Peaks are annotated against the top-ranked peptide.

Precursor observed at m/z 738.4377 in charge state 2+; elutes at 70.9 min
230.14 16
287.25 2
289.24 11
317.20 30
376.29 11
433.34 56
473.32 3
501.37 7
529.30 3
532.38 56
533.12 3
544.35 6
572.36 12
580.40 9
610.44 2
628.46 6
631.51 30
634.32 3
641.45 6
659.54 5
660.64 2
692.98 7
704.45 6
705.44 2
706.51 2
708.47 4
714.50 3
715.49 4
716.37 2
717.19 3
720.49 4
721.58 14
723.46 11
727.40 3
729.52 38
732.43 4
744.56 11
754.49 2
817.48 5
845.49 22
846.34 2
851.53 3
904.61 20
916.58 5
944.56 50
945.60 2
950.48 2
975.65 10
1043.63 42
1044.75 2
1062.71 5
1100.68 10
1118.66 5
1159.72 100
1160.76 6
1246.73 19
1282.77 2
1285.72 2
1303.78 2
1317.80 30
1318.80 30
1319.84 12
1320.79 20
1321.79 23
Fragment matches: {"376.29": "y1 +K(tmt)", "433.34": "y2 +G", "532.38": "y3 +V", "631.51": "y4 +V", "744.56": "y5 +L", "904.61": "y6 +C(cam)", "975.65": "y7 +A", "1062.71": "y8 +S", "1159.72": "y9 +P", "580.40": "y9++", "317.20": "b1 +(tmt)-S", "501.37": "b3 +PS", "572.36": "b4 +A", "732.43": "b5 +C(cam)", "845.49": "b6 +L", "944.56": "b7 +V", "1043.63": "b8 +V", "1100.68": "b9 +G", "714.50": "b5-H2O", "289.24": "a1", "473.32": "a3", "544.35": "a4", "704.45": "a5", "817.48": "a6", "916.58": "a7", "729.52": "p-H2O++", "846.34": "b6 isotope", "945.60": "b7 isotope", "1160.76": "y9 isotope"}
Interpretation: (tmt)-SPSAC(cam)LVVGK(tmt)
Conf.: secure, 99%
Mods: a TMT 6/10/11-plex tag on the N-terminus, carbamidomethylation on C5 and a TMT 6/10/11-plex tag on K10; Elemental formula: C59[13C]8H116N14[15N]2O18S; Precursor mass error: +1.7 ppm; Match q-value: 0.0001; Protein match: DNA-directed RNA polymerase I subunit RPA1 (POLR1A, O95602); Order taken from the database: none

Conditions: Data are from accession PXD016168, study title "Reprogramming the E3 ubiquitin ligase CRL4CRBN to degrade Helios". Sample origin: Homo sapiens. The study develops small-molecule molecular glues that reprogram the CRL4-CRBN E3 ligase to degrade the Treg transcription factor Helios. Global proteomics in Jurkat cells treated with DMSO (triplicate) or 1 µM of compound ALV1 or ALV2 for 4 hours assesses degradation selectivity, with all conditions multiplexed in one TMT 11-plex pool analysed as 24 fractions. Sample conditions: run type: fraction series; strain: Jurkat; material: cells; health: T-cell acute lymphoblastic leukemia cell line; time: 4 hours; tmt channels: vehicle (DMSO) x3, ALV1 1 µM, ALV2 1 µM; fraction: 8. Proteolysis was carried out with trypsin. MS/MS on Orbitrap Fusion Lumos, fragmentation by CID. The fragment scans are low resolution (about ±0.5 m/z).